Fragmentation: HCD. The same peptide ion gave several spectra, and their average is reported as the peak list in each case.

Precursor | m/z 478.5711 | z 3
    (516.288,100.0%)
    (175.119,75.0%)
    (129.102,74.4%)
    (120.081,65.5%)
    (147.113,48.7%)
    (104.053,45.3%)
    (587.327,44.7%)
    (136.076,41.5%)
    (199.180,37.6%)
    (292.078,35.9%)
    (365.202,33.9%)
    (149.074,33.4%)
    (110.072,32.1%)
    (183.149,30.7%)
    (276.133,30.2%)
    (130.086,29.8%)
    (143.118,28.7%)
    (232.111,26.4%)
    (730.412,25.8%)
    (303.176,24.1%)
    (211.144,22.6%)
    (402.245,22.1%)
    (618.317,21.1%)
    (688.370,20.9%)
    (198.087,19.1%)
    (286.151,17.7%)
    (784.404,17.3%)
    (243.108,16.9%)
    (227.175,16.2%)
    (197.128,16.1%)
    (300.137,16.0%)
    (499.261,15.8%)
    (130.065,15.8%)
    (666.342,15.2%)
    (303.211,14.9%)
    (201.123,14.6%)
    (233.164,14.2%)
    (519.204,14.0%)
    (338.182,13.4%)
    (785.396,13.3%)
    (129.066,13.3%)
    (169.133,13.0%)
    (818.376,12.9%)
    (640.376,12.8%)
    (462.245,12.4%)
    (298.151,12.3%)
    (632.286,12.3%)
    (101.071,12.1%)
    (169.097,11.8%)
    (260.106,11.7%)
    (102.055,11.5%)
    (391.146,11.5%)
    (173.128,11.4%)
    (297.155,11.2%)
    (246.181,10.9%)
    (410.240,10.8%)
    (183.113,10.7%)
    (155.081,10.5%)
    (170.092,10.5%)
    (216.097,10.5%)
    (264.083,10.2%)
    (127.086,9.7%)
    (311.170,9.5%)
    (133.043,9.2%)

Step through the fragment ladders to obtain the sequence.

In neutral form, the 3+ precursor at m/z 478.5711 has a mass of 1432.691 Da.

y-ion series, C-terminus onward, starting at 19.018 (water plus a proton):
y1 175.119: +156.101 = R
y2 303.176: +128.057 = Q
y3 402.245: +99.069 = V
y4 516.288: +114.043 = N
y5 587.327: +71.039 = A
y6 688.370: +101.043 = T
Whole peptide (MH+) minus the last y ion: 745.33 = a gap, left open

b series, read from the N-terminus, beginning at a proton (1.007):
b(n) 292.078: +291.071 = a gap, left open
b(n) 391.146: +99.068 = V
b(n) 519.204: +128.058 = possibly Q, or A + G
b(n) 632.286: +113.082 = L/I

Between the cleavages of b 632.286 and y 688.370, by the precursor mass: 114.05 = N

Combined: [gap 291.071]V[gap 128.058]LNTANVQR. These steps give only the mass of each gap. L = Leu or Ile.

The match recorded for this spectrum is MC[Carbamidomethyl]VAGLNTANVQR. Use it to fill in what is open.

291.071 Da is MC[Carbamidomethyl], whose residues add up to 291.071.
128.058 Da is AG, whose residues add up to 128.059.
Its calculated mass is 1432.692 Da, and the precursor gives 1432.691.

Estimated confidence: 0.99
Ions assigned:
  101.07 Imm-Q
  104.05 Imm-M
  133.04 Imm-C(cam)
  175.12 y1
  264.08 a2
  286.15 y2-NH3
  292.08 b2
  303.18 y2
  391.15 b3
  402.25 y3
  499.26 y4-NH3
  516.29 y4
  519.20 b5
  587.33 y5
  632.29 b6
  688.37 y6
  784.40 y7-H2O
  785.40 y7-NH3